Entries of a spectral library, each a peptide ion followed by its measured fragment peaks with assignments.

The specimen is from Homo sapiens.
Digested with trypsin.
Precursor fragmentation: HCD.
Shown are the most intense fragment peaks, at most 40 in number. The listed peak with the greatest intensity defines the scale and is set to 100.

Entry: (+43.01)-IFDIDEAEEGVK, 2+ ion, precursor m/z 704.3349
143.1174 | 10; 147.1124 | 19 (y1); 157.0969 | 49 (b1); 173.1279 | 10; 175.1187 | 13; 201.1228 | 25 (int. DI-CO); 204.1340 | 10; 215.1384 | 12;
229.1173 | 14 (int. DI); 233.1642 | 13; 234.1237 | 11; 249.1593 | 17; 261.1564 | 20; 263.1024 | 13 (int. FD); 277.1544 | 13; 303.2019 | 15 (y3);
304.1645 | 13 (b2); 326.1700 | 11; 374.2390 | 14; 376.1858 | 23 (int. FDI); 391.1951 | 12 (a3); 419.1913 | 27 (b3); 432.2446 | 19 (y4); 448.2546 | 50;
561.2800 | 13; 618.3618 | 27; 632.3239 | 25 (y6); 650.3934 | 10; 761.3625 | 33 (y7); 778.4557 | 10; 818.4755 | 27; 849.4366 | 12;
876.3921 | 100 (y8); 931.5651 | 12; 948.5583 | 14; 989.4783 | 42 (y9); 1082.5688 | 32; 1104.5031 | 66 (y10); 1181.6353 | 16; 1251.5730 | 57 (y11)
Probability correct: 0.99